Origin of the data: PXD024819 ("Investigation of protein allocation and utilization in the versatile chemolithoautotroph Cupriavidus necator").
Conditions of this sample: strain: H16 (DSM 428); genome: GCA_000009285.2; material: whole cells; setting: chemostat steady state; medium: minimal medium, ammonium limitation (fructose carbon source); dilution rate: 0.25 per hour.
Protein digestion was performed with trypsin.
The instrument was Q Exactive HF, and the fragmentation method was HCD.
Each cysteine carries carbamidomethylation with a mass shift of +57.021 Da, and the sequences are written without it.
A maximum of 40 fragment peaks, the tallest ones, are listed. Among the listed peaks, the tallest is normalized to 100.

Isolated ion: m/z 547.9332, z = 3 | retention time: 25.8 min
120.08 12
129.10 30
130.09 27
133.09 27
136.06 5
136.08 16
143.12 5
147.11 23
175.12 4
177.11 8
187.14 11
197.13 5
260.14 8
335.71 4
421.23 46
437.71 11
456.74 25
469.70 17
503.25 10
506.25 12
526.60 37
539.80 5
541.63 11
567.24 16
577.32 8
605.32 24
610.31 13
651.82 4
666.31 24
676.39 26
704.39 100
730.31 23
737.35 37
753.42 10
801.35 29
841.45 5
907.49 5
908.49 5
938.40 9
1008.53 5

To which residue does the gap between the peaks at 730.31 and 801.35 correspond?
The gap is 71.04, which matches alanine (A), residue mass 71.04.

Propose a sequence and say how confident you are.
#1 RWYVVHAYSGM(ox)EK: 0.99

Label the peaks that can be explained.
129.10 -> y1-H2O, 130.09 -> y1-NH3, 136.08 -> immonium Y, 147.11 -> y1, 421.23 -> b6^2+, 437.71 -> y8-CH4SO^2+, 456.74 -> b7^2+, 469.70 -> y8^2+, 503.25 -> y5-CH4SO, 506.25 -> b3, 526.60 -> precursor-CH4SO^3+, 567.24 -> y5, 605.32 -> b4, 610.31 -> b10^2+, 666.31 -> y6-CH4SO, 676.39 -> a5, 704.39 -> b5, 730.31 -> y6, 737.35 -> y7-CH4SO, 801.35 -> y7, 841.45 -> b6, 938.40 -> y8

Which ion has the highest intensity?
You are looking at b5 at m/z 704.39, which corresponds to the first 5 residues (RWYVV), charge 1+.